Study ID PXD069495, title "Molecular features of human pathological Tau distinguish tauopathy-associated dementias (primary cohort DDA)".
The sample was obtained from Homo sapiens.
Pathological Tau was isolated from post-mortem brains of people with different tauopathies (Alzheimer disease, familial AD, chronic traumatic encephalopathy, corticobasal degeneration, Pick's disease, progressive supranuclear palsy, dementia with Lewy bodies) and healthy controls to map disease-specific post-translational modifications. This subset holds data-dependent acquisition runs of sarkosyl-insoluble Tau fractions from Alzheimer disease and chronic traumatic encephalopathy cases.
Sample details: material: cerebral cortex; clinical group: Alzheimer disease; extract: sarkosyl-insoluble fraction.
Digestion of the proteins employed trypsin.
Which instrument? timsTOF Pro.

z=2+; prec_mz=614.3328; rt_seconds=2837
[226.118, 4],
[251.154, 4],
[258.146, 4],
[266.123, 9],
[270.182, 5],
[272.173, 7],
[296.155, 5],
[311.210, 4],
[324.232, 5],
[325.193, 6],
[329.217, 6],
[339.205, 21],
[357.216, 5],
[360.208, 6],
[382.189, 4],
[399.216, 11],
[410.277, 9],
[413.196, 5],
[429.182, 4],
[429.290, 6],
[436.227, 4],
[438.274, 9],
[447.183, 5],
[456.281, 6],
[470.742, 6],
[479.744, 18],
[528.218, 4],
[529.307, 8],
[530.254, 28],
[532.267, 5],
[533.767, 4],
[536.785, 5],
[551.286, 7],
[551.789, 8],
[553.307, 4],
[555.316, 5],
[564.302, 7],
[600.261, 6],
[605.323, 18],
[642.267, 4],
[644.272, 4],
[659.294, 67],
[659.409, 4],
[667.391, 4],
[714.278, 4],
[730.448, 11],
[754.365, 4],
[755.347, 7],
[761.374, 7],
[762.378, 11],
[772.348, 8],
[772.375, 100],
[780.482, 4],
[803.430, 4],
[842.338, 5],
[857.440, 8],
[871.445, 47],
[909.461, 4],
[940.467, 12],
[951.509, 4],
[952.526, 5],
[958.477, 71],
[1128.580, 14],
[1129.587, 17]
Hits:
1) VGISVLEMSHR [very high]
Elemental formula: C52H90N16O16S
Precursor mass error: +5.6 ppm
Matched intensity: 68%
Bond coverage: 7 of 10
Observed mass: 1226.651 Da
Specificity: one end was not made by the enzyme
Order not shown by the fragments: G2-I3, S9-R11
Interpreted peaks: {"399.216": "y3", "530.254": "y4", "659.294": "y5", "772.375": "y6", "871.445": "y7", "436.227": "y7++", "958.477": "y8", "479.744": "y8++", "1128.580": "y10", "270.182": "b3", "357.216": "b4", "456.281": "b5", "382.189": "y3-NH3", "642.267": "y5-NH3", "754.365": "y6-H2O", "755.347": "y6-NH3", "940.467": "y8-H2O", "470.742": "y8-H2O++", "339.205": "b4-H2O", "438.274": "b5-H2O", "329.217": "a4", "605.323": "precursor-H2O++", "258.146": "internal-GIS", "1129.587": "y10 13C"}